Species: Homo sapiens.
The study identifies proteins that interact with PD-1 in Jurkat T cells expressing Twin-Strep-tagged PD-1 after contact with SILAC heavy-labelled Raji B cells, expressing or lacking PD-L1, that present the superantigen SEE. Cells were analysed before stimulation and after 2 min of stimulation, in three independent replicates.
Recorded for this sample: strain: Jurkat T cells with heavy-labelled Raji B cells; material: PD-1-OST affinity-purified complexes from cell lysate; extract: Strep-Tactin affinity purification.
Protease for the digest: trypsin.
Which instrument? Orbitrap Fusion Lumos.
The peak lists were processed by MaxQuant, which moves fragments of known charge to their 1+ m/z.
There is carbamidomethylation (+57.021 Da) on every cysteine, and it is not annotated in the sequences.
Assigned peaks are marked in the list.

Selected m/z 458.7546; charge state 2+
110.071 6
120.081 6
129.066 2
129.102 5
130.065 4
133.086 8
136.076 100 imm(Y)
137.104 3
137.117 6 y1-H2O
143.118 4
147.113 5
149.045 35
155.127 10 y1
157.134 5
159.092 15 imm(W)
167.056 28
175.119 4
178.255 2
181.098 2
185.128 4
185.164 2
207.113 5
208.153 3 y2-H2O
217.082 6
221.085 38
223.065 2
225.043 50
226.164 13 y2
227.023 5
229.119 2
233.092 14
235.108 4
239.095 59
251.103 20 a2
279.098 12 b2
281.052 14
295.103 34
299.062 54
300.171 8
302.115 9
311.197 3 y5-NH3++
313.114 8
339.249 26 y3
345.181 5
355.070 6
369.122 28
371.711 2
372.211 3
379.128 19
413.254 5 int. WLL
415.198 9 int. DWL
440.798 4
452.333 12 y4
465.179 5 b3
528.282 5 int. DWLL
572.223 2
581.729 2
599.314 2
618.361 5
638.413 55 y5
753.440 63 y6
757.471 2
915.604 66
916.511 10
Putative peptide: YDWLLAK[+8.0142]
Reliability: 99%
Mods: a heavy SILAC label on K7
Calculated mass: 915.4946 Da
Error: +0.1 ppm
Intensity explained: 38%
Bond coverage: 6 of 6
Taxon: Homo sapiens
Observed mass: 915.495 Da